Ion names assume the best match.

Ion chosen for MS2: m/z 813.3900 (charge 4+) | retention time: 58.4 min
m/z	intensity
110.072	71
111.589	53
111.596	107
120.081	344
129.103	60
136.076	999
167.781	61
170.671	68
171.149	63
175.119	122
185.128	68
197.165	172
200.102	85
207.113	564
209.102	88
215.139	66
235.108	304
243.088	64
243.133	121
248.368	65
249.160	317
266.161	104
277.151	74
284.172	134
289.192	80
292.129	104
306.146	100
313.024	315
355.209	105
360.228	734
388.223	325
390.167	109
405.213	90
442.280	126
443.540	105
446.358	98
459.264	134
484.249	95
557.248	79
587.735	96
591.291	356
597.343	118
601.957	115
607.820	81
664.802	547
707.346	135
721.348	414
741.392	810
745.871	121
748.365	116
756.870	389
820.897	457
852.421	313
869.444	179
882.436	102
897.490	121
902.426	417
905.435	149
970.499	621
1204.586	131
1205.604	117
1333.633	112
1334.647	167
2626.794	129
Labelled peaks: {"284.172": "y2+", "355.209": "y3+", "484.249": "y4+", "597.343": "y5+", "741.392": "y7+", "869.444": "y8+", "970.499": "y9+", "1204.586": "y11+", "1333.633": "y12+", "405.213": "b3+", "748.365": "b7+", "129.103": "y1-H2O+", "266.161": "y2-H2O+", "852.421": "y8-NH3+", "306.146": "int. AYA", "110.072": "imm(H)", "120.081": "imm(F)", "136.076": "imm(Y)", "1334.647": "y12+ iso1"}
Likeliest peptide: (ac)-KAYAANSHQGQMLAQYIESFTQGSIEAHK
Confidence: 90%
Not ruled out: nothing close
Calculated mass: 3249.5513 Da | Error: -6.3 ppm | Matched intensity: 36% | Bonds covered: 11 of 28 | From protein: Dipeptidyl peptidase 3 (DPP3, Q9NY33) | Protein's organism: Homo sapiens | Precursor neutral mass: 3249.531 Da | Order not shown by the fragments: K1-Y3, A4-S7, H8-I17, S19-F20, G23-S24, H28-K29

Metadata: The sample is from Homo sapiens. Fragmentation technique: HCD.